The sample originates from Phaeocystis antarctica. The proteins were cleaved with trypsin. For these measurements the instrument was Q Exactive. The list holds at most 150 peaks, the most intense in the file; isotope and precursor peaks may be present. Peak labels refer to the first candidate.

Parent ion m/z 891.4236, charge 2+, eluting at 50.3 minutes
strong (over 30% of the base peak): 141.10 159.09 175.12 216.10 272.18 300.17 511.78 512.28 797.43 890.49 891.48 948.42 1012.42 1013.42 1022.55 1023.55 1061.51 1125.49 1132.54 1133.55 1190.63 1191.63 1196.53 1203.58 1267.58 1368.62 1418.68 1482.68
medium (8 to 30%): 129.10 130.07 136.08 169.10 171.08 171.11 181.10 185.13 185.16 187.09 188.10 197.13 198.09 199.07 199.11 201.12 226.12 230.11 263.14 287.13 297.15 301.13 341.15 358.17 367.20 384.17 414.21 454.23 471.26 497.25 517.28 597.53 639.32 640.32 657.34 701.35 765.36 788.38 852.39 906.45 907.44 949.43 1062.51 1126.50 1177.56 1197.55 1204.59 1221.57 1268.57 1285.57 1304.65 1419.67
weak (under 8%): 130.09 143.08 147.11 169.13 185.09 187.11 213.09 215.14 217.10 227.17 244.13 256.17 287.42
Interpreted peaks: 175.12 y1; 517.28 y5; 765.36 y7; 852.39 y8; 1012.42 y9; 1125.49 y10; 1196.53 y11; 1267.58 y12; 1368.62 y13; 1482.68 y14; 300.17 b2; 414.21 b3; 657.34 b6; 701.35 y7-CH4SO; 788.38 y8-CH4SO; 948.42 y9-CH4SO; 1061.51 y10-CH4SO; 1132.54 y11-CH4SO; 1203.58 y12-CH4SO; 497.25 b4-H2O; 639.32 b6-H2O; 640.32 b6-NH3; 272.18 a2; 226.12 int TAA-H2O; 244.13 int TAA; 256.17 int AAI; 287.13 int NTA; 358.17 int NTAA; 159.09 immonium W; 1013.42 y9 13C; 1062.51 y10-CH4SO 13C; 1126.50 y10 13C; 1133.55 y11-CH4SO 13C; 1204.59 y12-CH4SO 13C
Best hit: LWNTAAIC[Carbamidomethyl]STM[Oxidation]GPSTR, 99%
Mods: carbamidomethylation on C8 and oxidation on M11 | Molecular formula: C74H120N22O25S2 | Calculated mass: 1780.8236 Da | Precursor mass error: +5.1 ppm | Explained intensity: 53% | Bond coverage: 10 of 15 | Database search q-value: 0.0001